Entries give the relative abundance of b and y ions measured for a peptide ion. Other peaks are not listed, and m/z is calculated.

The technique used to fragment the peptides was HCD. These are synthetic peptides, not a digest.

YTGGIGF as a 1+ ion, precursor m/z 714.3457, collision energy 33
166.086 130 y1
223.108 519 y2
265.118 519 b2
322.140 130 b3
336.192 160 y3
379.161 999 b4
450.235 50 y5
492.245 160 b5
549.267 50 b6
551.282 40 y6

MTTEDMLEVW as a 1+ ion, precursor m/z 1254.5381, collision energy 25
304.166 120 y2
578.213 440 b5
709.253 280 b6
822.337 480 b7
951.380 999 b8
1050.448 729 b9

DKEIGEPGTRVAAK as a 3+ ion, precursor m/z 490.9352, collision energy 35
147.113 320 y1
218.150 100 y2
244.129 200 b2
289.187 40 y3
373.172 250 b3
400.243 999 y8(2+)
464.764 30 y9(2+)
486.256 70 b4
493.275 230 y10(2+)
543.277 40 b5
549.817 260 y11(2+)
614.338 220 y12(2+)
627.328 30 b12(2+)
645.404 20 y6
662.846 20 b13(2+)
672.320 30 b6
702.426 100 y7
799.478 569 y8
928.521 20 y9
985.543 150 y10

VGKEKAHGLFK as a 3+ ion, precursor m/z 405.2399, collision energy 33
147.113 849 y1
157.097 160 b2
285.192 30 b3
294.181 669 y2
301.176 120 y5(2+)
336.695 30 y6(2+)
375.716 20 b7(2+)
400.742 100 y7(2+)
404.227 80 b8(2+)
407.265 100 y3
414.235 80 b4
460.769 110 b9(2+)
464.287 679 y4
465.264 250 y8(2+)
529.311 220 y9(2+)
534.303 40 b10(2+)
557.822 999 y10(2+)
601.346 480 y5
672.383 569 y6
750.426 30 b7
800.478 400 y7
920.531 30 b9
929.520 430 y8

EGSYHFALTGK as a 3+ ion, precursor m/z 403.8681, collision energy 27
147.113 260 y1
153.095 50 y3(2+)
187.071 10 b2
204.134 539 y2
209.637 60 y4(2+)
305.182 999 y3
318.689 20 y6(2+)
387.219 769 y7(2+)
418.266 470 y4
468.751 390 y8(2+)
489.303 240 y5
512.267 320 y9(2+)
540.777 400 y10(2+)
574.226 10 b5
636.372 370 y6
773.430 110 y7

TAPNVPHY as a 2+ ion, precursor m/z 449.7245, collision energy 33
173.092 230 b2
182.081 320 y1
319.140 360 y2
363.682 539 y6(2+)
399.201 20 y7(2+)
416.193 999 y3
515.261 120 y4
629.304 250 y5
726.357 300 y6

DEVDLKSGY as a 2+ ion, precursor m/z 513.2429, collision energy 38
182.081 140 y1
239.103 50 y2
245.077 999 b2
326.135 70 y3
344.145 30 b3
454.230 460 y4
459.172 30 b4
567.314 210 y5
682.341 220 y6
781.409 70 y7

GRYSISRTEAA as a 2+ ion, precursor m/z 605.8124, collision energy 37
161.092 298 y2
214.130 436 b2
377.193 53 b3
391.182 21 y4
410.725 340 b7(2+)
417.719 32 y8(2+)
461.249 85 b8(2+)
464.225 138 b4
499.251 32 y9(2+)
525.770 701 b9(2+)
547.283 276 y5
561.289 170 b10(2+)
577.309 500 b5
634.315 531 y6
664.341 244 b6
747.400 351 y7
834.432 903 y8
997.495 999 y9

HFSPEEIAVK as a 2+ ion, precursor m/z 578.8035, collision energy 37
147.113 749 y1
246.181 380 y2
285.135 999 b2
299.635 40 b5(2+)
317.218 310 y3
364.156 60 b6(2+)
372.167 330 b3
393.224 20 y7(2+)
430.302 140 y4
456.217 10 b8(2+)
559.345 80 y5
598.262 210 b5
688.388 20 y6
727.305 889 b6
785.440 200 y7
840.389 270 b7
872.472 210 y8
911.426 250 b8
1010.494 20 b9
1019.541 90 y9

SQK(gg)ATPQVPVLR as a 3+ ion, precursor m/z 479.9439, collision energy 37
175.119 220 y1
216.098 60 b2
242.666 170 y4(2+)
288.203 100 y2
387.271 110 y3
404.756 20 y7(2+)
458.236 70 b3
484.324 999 y4
529.273 40 b4
583.393 180 y5
630.321 120 b5
711.451 60 y6
727.373 20 b6
808.504 80 y7
855.432 30 b7